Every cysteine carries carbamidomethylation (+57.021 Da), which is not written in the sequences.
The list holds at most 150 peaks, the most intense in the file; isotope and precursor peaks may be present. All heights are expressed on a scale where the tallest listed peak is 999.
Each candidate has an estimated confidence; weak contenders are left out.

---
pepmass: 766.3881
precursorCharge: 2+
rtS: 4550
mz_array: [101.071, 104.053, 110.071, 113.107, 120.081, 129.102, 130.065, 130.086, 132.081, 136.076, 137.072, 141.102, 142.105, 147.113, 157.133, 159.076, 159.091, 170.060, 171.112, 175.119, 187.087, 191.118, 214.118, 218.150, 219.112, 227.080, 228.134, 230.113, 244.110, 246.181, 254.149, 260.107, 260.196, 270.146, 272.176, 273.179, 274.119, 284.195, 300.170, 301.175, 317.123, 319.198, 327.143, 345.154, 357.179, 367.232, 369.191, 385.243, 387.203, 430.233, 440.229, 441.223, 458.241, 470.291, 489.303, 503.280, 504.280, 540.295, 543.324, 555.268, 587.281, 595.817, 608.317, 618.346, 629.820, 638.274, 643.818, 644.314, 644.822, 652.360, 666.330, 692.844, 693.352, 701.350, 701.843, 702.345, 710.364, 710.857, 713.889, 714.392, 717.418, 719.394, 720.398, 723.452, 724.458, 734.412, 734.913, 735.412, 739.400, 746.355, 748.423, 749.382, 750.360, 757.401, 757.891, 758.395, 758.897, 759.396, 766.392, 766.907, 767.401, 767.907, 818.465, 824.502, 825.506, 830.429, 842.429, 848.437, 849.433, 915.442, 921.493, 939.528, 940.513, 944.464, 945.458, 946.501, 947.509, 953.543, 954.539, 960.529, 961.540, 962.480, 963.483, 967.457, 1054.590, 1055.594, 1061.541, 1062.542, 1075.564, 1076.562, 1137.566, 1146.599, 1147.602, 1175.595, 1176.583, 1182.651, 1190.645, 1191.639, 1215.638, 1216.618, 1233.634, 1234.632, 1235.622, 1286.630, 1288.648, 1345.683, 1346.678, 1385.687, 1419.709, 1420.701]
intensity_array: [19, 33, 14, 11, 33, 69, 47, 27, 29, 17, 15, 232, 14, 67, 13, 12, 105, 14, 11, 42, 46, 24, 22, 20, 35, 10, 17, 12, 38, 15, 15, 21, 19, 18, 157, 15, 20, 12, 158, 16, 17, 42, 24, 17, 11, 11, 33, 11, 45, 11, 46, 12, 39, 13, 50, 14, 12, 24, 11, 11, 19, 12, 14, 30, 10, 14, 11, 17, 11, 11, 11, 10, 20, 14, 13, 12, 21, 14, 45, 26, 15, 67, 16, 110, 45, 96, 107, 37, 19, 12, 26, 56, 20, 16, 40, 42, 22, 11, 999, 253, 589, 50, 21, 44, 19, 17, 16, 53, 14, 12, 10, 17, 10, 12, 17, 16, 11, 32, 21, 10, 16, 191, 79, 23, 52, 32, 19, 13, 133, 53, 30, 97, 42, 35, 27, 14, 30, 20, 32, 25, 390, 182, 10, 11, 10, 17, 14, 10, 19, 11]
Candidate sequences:
1. WGINDQTTLNELK, probability 90%
Modified residues: none | Calculated monoisotopic mass: 1530.7678 Da | Mass error: -4.0 ppm | Explained intensity: 24% | Bond coverage: 9 of 12 | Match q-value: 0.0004 | Observed mass: 1530.762 Da | Residues the ladder does not order: D5-Q6, T8-L9, N10-E11
Peak assignments: 147.113 y1; 260.196 y2; 503.280 y4; 717.418 y6; 818.465 y7; 1061.541 y9; 1175.595 y10; 1345.683 y12; 244.110 b2; 1385.687 b12; 129.102 y1-H2O; 130.086 y1-NH3; 757.401 precursor-H2O²⁺; 757.891 precursor-NH3²⁺; 766.392 precursor²⁺; 101.071 Q immonium; 159.091 W immonium; 758.395 precursor-NH3²⁺ M+1; 758.897 precursor-NH3²⁺ M+2; 759.396 precursor-NH3²⁺ M+3; 1062.542 y9 M+1; 1346.678 y12 M+1
Probable second peptide in the scan: IWSALNETEGLTAK (2+), giving 218.150 y2; 300.170 b2; 319.198 y3; 387.203 b3; 458.241 b4; 489.303 y5; 618.346 y6; 719.394 y7; 848.437 y8; 962.480 y9; 1075.564 y10; 1146.599 y11; 1233.634 y12; 1419.709 y13

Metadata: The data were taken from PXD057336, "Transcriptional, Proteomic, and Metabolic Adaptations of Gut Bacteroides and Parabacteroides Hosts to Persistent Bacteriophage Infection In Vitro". The protein sample was treated with trypsin for digestion. Instrument: Orbitrap Exploris 480, HCD.